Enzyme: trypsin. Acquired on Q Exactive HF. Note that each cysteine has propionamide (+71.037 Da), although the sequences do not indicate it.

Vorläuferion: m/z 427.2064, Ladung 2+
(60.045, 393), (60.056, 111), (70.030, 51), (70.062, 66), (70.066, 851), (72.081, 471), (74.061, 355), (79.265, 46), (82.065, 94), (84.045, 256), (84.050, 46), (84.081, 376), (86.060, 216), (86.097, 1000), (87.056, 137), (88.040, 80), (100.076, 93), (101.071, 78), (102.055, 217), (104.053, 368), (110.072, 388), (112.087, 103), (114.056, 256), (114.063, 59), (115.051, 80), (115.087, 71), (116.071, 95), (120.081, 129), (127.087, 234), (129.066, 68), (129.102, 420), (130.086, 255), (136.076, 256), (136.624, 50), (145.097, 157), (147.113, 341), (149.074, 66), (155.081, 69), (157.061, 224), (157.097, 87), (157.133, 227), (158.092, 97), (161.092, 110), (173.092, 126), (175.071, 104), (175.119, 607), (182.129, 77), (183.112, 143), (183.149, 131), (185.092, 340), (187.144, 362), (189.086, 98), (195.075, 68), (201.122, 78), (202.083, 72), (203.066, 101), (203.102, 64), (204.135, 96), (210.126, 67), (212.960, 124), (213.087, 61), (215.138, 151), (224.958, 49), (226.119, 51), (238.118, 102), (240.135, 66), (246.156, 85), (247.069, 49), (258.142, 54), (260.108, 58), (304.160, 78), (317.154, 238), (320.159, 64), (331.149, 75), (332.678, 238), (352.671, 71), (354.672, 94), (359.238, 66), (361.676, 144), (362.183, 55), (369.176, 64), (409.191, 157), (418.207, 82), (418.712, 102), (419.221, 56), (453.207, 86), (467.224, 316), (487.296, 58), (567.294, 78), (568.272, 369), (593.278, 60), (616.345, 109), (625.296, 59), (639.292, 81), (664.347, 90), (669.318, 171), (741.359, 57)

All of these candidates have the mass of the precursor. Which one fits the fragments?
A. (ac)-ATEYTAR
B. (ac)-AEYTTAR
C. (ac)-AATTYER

The answer is C. In terms of matched b and y ions, the counts are 4 for A, 3 for B and 7 for C.

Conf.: high, 99%
Fragment matches:
imm. T: 74.061
imm. E-H2O: 84.045
a(1): 86.060
imm. E: 102.055
imm. R-NH3: 112.087
b(1): 114.056
imm. Y: 136.076
a(2): 157.097
y(1)-NH3: 158.092
y(1): 175.119
b(2): 185.092
a(3): 258.142
y(2): 304.160
y(6)-H2O 2+: 361.676
b(4)-H2O: 369.176
y(3): 467.224
y(4): 568.272
y(5): 669.318